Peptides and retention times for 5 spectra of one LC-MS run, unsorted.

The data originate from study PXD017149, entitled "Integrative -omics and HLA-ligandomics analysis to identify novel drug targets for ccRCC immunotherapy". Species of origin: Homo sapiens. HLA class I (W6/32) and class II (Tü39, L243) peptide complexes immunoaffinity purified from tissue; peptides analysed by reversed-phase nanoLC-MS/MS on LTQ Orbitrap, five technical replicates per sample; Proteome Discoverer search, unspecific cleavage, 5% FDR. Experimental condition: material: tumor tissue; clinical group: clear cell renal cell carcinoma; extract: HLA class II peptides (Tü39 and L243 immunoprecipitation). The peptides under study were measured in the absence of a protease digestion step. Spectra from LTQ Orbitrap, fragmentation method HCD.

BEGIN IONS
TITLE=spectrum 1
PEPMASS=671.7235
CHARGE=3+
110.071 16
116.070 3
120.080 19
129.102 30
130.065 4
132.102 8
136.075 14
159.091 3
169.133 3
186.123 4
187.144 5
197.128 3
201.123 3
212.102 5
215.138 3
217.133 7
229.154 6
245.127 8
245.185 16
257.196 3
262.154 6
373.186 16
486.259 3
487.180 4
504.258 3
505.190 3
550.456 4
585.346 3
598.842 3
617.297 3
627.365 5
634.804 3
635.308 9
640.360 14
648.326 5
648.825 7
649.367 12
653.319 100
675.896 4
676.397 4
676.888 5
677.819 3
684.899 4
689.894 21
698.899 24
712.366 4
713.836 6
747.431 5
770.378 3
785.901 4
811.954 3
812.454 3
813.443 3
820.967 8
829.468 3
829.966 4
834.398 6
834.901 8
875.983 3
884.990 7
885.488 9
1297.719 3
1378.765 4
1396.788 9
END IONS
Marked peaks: {"y1": 132.102, "y2": 245.185, "b2": 257.196, "b2^2": 129.102, "b10^2": 598.842, "b11": 1297.719, "b11^2": 649.367, "b12": 1396.788, "b12^2": 698.899, "b13^2": 747.431, "b14^2": 820.967, "b15^2": 884.990, "b11-H2O^2": 640.360, "b12-H2O": 1378.765, "b12-H2O^2": 689.894, "b14-H2O^2": 811.954, "b14-NH3^2": 812.454, "b15-H2O^2": 875.983, "internal-VP-CO": 169.133, "internal-TL-CO": 187.144, "internal-VP": 197.128, "internal-TV": 201.123, "internal-TL": 215.138, "internal-PF-CO": 217.133, "internal-PF": 245.127, "internal-PFQ": 373.186, "H immonium": 110.071, "F immonium": 120.080, "b15^2 isotope": 885.488}
Rank 1: KKTLQALEFHTVPFQLL, 99%
tR = 69.5 min

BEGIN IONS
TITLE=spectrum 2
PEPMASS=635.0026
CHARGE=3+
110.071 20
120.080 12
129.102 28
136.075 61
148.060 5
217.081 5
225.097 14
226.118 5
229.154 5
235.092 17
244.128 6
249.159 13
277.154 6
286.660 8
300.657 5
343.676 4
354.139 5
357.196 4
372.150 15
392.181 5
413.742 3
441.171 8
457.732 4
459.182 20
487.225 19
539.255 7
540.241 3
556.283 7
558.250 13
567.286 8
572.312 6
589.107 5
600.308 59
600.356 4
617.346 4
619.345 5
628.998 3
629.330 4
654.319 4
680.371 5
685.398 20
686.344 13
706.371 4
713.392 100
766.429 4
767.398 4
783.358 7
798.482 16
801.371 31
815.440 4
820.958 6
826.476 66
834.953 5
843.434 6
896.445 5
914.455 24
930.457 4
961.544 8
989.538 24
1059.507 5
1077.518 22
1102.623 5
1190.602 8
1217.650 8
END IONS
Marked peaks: {"y1": 148.060, "y2": 235.092, "y3": 372.150, "y4": 459.182, "y5": 558.250, "y6": 686.344, "y6^2": 343.676, "y7": 801.371, "y8": 914.455, "y8^2": 457.732, "y9": 1077.518, "y10": 1190.602, "b4": 487.225, "b5": 600.308, "b5^2": 300.657, "b6": 713.392, "b6^2": 357.196, "b7": 826.476, "b7^2": 413.742, "b8": 989.538, "b9": 1102.623, "b10": 1217.650, "b13^2": 766.429, "b14^2": 834.953, "y2-H2O": 217.081, "y3-H2O": 354.139, "y4-H2O": 441.171, "y5-H2O": 540.241, "y7-H2O": 783.358, "y7-H2O^2": 392.181, "y8-H2O": 896.445, "y9-H2O": 1059.507, "a5": 572.312, "a6": 685.398, "a7": 798.482, "a8": 961.544, "prec-H2O^3": 628.998, "prec-NH3^3": 629.330, "internal-SH": 225.097, "internal-DK": 244.128, "internal-IY-CO": 249.159, "internal-IY": 277.154, "H immonium": 110.071, "Y immonium": 136.075}
Rank 1: DRNTLIIYLDKVSHSE, 99%
tR = 61.3 min

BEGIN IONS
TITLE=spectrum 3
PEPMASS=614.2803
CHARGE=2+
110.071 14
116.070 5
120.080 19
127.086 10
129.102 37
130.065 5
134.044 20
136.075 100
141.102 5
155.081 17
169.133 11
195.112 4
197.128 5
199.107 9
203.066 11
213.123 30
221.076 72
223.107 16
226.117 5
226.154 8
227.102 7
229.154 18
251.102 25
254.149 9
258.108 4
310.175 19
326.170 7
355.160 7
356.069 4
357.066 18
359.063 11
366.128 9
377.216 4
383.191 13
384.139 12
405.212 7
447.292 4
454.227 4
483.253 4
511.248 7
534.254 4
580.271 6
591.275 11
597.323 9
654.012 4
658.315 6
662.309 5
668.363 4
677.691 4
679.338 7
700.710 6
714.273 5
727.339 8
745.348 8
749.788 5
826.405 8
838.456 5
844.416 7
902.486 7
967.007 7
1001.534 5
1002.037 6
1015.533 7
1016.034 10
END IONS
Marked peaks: {"y1": 134.044, "y2": 221.076, "y3": 384.139, "b2": 155.081, "b3": 254.149, "b4": 383.191, "b6": 511.248, "b7": 658.315, "b8": 745.348, "b9": 844.416, "y2-H2O": 203.066, "y3-H2O": 366.128, "b8-H2O": 727.339, "b9-H2O": 826.405, "a2": 127.086, "a3": 226.154, "a6": 483.253, "internal-PV-CO": 169.133, "internal-PV": 197.128, "internal-YS-CO": 223.107, "internal-YS": 251.102, "internal-EGA": 258.108, "internal-PVE": 326.170, "internal-AFSV": 405.212, "internal-PVEGA": 454.227, "F immonium": 120.080, "Y immonium": 136.075}
Rank 1: GPVEGAFSVYSD, 99%
tR = 59.8 min

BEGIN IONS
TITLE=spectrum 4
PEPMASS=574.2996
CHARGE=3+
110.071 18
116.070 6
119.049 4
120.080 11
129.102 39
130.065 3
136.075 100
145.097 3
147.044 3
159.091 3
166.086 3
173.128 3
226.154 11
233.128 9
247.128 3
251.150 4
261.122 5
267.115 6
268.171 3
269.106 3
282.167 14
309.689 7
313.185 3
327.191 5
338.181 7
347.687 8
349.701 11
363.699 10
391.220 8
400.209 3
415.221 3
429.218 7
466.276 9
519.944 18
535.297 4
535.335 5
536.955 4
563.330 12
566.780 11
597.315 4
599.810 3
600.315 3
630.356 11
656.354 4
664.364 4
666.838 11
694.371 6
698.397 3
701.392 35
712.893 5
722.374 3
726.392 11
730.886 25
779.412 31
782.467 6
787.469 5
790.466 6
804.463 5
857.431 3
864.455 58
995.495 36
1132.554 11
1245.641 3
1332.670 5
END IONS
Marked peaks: {"y2": 247.128, "y5": 630.356, "y6": 701.392, "y7": 864.455, "y8": 995.495, "y9": 1132.554, "y9^2": 566.780, "y10": 1245.641, "y11": 1332.670, "y11^2": 666.838, "y12^2": 730.886, "y13^2": 779.412, "y13^3": 519.944, "b2": 261.122, "b6": 726.392, "b6^2": 363.699, "b7": 857.431, "b7^2": 429.218, "y12-NH3^2": 722.374, "a2": 233.128, "a6": 698.397, "internal-PK": 226.154, "internal-LH": 251.150, "internal-HM": 269.106, "internal-PKS": 313.185, "internal-SLH": 338.181, "internal-KSLH": 466.276, "internal-PKSLH": 563.330, "internal-PKSLHM": 694.371, "H immonium": 110.071, "Y immonium": 136.075}
Rank 1: YPKSLHMYANRLLD, 99%
tR = 45.6 min

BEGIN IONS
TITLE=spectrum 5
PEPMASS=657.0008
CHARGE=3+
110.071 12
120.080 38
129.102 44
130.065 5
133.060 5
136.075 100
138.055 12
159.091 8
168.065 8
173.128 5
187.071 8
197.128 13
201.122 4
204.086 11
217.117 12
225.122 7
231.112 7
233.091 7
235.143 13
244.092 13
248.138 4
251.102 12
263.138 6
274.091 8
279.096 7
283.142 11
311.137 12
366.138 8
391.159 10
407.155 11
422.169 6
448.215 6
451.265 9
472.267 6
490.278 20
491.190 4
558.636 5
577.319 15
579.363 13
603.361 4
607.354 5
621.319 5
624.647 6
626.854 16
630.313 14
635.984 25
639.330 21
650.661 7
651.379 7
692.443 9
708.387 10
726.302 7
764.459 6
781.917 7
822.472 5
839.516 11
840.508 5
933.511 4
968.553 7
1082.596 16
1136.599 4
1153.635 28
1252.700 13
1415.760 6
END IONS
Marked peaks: {"y3": 451.265, "y4": 579.363, "y5": 692.443, "y6": 839.516, "y7": 968.553, "y8": 1082.596, "y9": 1153.635, "y9^2": 577.319, "y10": 1252.700, "y10^2": 626.854, "y11": 1415.760, "y11^2": 708.387, "y12^2": 781.917, "b2": 279.096, "b3": 407.155, "y9-NH3": 1136.599, "a2": 251.102, "internal-YV-CO": 235.143, "internal-DQ": 244.092, "internal-YV": 263.138, "internal-FY-CO": 283.142, "internal-FY": 311.137, "internal-DQF": 391.159, "internal-YVAN": 448.215, "F immonium": 120.080, "Y immonium": 136.075}
Rank 1: YDQFYVANEFLKYRL, 99%
tR = 76.1 min